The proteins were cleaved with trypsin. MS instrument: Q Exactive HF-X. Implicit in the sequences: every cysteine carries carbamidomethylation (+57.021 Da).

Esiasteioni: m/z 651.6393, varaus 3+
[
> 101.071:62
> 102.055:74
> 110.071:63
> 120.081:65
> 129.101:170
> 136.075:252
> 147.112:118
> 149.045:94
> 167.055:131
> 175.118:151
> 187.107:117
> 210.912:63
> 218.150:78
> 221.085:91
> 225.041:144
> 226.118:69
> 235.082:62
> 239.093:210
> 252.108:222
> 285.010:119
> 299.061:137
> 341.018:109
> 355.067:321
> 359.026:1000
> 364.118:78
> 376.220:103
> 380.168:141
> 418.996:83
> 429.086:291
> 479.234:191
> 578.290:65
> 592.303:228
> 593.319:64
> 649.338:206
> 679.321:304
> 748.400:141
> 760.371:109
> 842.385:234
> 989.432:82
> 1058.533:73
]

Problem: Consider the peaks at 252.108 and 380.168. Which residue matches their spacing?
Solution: Spacing 128.060 -> glutamine (Q), residue mass 128.059.

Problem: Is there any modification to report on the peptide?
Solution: Yes, it bears oxidation on M10.

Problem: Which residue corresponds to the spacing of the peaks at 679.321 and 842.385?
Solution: The difference is 163.064, which corresponds to tyrosine (Y), residue mass 163.063.

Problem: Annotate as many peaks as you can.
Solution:
m/z 147.112: y1+
m/z 218.150: y2+
m/z 376.220: y4+
m/z 592.303: y6+
m/z 679.321: y7+
m/z 842.385: y8+
m/z 989.432: y9+
m/z 252.108: b2+
m/z 380.168: b3+
m/z 479.234: b4+
m/z 649.338: b6+
m/z 748.400: b7+
m/z 129.101: y1-H2O+
m/z 235.082: b2-NH3+
m/z 364.118: internal-SEM[Oxidation]
m/z 101.071: immonium Q
m/z 102.055: immonium E
m/z 110.071: immonium H
m/z 136.075: immonium Y

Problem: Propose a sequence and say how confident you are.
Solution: {"NHQVIGVSEM[Oxidation]YSSESAAK": "high"}